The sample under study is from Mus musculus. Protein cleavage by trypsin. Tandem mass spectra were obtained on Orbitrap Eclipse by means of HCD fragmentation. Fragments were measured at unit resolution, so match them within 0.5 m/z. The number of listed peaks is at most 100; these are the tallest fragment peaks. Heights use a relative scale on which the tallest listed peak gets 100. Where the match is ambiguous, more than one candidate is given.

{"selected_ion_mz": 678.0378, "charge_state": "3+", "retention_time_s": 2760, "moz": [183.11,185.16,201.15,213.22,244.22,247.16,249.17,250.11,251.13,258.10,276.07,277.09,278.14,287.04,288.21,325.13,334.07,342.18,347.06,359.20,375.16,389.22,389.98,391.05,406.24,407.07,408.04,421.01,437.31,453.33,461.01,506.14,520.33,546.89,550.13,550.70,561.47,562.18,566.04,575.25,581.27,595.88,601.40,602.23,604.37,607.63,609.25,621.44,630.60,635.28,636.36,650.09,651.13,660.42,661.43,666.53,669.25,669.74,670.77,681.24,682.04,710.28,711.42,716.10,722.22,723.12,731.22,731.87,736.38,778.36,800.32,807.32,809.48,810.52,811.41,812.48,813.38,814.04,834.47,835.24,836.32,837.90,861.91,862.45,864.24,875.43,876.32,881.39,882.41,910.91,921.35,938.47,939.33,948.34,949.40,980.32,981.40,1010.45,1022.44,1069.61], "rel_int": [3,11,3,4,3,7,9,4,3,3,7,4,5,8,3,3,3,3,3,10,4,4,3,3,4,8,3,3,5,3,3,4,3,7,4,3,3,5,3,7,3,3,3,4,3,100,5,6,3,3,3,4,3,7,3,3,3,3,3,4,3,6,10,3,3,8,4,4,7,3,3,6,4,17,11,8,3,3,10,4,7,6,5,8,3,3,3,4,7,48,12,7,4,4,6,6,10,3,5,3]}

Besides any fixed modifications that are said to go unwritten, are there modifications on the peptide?
No modifications to list.

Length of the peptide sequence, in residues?
19 amino acid residues.

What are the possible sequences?
VIPPAGQTEEAKPILEPDK
How sure: 0.99

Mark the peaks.
a2 (185.16), b2 (213.22), y3 (359.20), y17+++ (607.63), y17++ (910.91), y8-H2O (921.35), b10 (1022.44)

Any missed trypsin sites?
None present.

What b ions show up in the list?
b2 and b10.